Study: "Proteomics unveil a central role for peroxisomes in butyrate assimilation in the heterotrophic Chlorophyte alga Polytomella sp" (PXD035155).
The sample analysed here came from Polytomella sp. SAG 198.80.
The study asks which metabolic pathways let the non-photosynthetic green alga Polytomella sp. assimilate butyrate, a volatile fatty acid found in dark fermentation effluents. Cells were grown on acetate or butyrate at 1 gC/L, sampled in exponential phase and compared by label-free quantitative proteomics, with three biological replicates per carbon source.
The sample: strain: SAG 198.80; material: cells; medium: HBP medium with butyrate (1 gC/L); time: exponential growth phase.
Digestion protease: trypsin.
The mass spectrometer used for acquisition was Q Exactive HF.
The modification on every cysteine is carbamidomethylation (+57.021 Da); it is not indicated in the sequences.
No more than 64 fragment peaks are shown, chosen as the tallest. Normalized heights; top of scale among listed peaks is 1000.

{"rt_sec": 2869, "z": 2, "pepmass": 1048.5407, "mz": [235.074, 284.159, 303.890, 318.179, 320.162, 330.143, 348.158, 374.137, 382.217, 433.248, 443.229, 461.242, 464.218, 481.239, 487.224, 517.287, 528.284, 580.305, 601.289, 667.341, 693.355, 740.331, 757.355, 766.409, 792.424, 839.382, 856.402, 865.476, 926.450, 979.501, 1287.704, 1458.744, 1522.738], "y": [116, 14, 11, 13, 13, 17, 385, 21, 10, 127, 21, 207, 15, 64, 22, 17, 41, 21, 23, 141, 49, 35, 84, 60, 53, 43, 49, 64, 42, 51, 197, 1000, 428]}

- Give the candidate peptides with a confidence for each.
  SM(ox)LIIPEM(ox)IGNVVSVYNGK 99%

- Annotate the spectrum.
  318.179,y3
481.239,y4
580.305,y5
667.341,y6
766.409,y7
865.476,y8
235.074,b2
348.158,b3
461.242,b4
464.218,y4-NH3
284.159,b3-CH4SO
443.229,b4-H2O
320.162,a3
433.248,a4
374.137,int. PEM(ox)
487.224,int. IPEM(ox)